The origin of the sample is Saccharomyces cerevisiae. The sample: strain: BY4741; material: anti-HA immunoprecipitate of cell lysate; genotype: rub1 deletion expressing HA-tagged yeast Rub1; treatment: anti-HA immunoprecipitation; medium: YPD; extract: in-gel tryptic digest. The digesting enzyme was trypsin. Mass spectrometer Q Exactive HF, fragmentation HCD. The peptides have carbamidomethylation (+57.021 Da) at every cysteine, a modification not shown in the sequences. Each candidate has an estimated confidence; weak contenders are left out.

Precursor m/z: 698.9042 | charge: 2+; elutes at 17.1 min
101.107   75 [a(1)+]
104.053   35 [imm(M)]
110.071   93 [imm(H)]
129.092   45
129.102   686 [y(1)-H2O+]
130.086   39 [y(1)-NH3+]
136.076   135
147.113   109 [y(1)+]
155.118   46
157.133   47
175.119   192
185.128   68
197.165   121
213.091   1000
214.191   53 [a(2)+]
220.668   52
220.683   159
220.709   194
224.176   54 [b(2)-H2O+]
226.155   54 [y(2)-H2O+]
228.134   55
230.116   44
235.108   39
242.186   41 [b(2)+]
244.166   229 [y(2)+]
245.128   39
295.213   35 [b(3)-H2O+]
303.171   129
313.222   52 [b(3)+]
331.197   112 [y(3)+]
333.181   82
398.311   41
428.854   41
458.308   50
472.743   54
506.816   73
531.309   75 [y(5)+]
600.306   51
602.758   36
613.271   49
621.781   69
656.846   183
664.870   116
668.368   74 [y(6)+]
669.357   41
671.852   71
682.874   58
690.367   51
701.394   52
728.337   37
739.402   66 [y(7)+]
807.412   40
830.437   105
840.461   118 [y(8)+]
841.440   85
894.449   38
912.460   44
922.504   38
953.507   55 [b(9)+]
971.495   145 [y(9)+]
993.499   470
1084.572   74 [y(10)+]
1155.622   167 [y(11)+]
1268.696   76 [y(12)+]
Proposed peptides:
1. KLALMTAHSLSPK 99%
Theoretical neutral mass: 1395.7908 Da
Mass error: +2.2 ppm
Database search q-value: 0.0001
Measured neutral mass: 1395.794 Da
Stretches of unproven order: none